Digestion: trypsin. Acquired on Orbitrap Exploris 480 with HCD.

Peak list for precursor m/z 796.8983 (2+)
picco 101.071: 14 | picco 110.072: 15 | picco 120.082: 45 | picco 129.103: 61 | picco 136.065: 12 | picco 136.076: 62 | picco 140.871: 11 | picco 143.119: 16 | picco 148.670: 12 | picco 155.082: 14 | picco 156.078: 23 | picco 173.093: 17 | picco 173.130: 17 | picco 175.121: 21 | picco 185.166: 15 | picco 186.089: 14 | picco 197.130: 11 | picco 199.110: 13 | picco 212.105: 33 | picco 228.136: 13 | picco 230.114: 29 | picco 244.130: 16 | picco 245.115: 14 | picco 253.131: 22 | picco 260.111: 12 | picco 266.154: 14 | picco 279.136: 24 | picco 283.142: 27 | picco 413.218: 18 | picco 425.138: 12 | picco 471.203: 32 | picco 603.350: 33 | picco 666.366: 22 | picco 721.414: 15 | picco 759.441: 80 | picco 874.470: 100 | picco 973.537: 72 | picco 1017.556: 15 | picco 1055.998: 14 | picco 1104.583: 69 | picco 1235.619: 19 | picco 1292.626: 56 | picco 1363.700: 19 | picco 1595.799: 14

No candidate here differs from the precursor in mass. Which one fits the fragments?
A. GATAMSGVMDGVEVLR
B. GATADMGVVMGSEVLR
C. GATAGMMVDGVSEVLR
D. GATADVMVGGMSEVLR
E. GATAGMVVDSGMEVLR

C. The matched b and y ions number 4 for A, 4 for B, 8 for C, 4 for D and 5 for E.

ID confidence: 0.99
Ions assigned: [(175.12, "y1"), (603.35, "y5"), (759.44, "y7"), (874.47, "y8"), (973.54, "y9"), (1104.58, "y10"), (1235.62, "y11"), (230.11, "b3"), (212.11, "b3-H2O"), (283.14, "b4-H2O"), (471.20, "b6-H2O"), (101.07, "a2"), (155.08, "internal-AT-H2O"), (173.09, "internal-AT"), (244.13, "internal-ATA")]